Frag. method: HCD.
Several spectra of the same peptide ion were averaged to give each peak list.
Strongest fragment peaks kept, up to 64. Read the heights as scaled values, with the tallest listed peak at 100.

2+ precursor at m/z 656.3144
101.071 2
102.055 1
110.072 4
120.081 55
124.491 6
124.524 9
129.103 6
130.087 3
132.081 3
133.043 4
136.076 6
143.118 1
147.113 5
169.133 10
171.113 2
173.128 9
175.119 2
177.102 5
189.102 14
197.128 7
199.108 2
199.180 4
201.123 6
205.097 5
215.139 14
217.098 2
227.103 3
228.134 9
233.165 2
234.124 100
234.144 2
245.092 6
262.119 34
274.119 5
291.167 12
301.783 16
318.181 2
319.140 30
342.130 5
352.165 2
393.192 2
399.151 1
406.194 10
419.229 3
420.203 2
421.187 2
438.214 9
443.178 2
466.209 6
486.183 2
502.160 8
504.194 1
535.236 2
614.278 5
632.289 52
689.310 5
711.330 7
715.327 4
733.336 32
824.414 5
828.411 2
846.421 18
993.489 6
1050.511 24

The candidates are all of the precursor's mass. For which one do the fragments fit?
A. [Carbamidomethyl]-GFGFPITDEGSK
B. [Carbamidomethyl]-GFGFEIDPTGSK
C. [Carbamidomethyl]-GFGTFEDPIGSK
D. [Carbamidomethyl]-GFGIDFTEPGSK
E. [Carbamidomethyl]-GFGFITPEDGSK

[Carbamidomethyl]-GFGFITPEDGSK, listed as E. A count of matched b and y ions gives 11 for A, 9 for B, 8 for C, 7 for D and 13 for E.

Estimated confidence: 99%
Identified fragments:
- 102.055: imm. E
- 120.081: imm. F
- 129.103: y1-H2O+
- 130.087: y1-NH3+
- 147.113: y1+
- 171.113: int TP-CO
- 177.102: int FG-CO
- 197.128: int IT-H2O
- 199.108: int TP
- 205.097: int FG
- 215.139: int IT
- 227.103: int PE
- 234.124: a2+
- 234.144: y2+
- 262.119: b2+
- 291.167: y3+
- 318.181: int GFI
- 319.140: b3+
- 342.130: int PED
- 352.165: int FGF
- 399.151: int PEDG
- 406.194: y4+
- 419.229: int GFIT
- 438.214: a4+
- 443.178: int TPED
- 466.209: b4+
- 486.183: int PEDGS
- 535.236: y5+
- 614.278: y6-H2O+
- 632.289: y6+
- 715.327: y7-H2O+
- 733.336: y7+
- 828.411: y8-H2O+
- 846.421: y8+
- 993.489: y9+
- 1050.511: y10+